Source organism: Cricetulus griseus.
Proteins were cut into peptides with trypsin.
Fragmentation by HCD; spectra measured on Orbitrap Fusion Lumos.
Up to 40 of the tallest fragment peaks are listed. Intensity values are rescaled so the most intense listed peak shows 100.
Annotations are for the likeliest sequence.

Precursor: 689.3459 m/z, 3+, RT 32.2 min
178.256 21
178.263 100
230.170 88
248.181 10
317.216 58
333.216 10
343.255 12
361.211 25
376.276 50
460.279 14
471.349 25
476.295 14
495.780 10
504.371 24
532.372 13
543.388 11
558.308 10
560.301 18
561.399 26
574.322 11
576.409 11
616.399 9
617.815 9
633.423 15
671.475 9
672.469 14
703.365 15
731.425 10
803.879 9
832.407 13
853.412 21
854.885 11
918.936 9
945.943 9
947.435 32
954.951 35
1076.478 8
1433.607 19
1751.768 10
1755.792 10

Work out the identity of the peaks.
230.170 whole tag | 317.216 y3++ | 333.216 a1 | 361.211 b1 | 376.276 y1 | 460.279 b2 | 495.780 y6++ | 532.372 y2 | 560.301 y7++ | 574.322 b3 | 616.399 y3-NH3 | 617.815 y8++ | 633.423 y3 | 703.365 b4 | 731.425 y4-NH3 | 803.879 y11++ | 832.407 b5 | 853.412 y12++ | 947.435 b6 | 1076.478 b7 | 1433.607 b10

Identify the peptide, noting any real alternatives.
  [TMT6plex]-MVNEEDENQDTRK[TMT6plex] (confident, 99%)

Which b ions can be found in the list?
b1, b2, b3, b4, b5, b6, b7 and b10.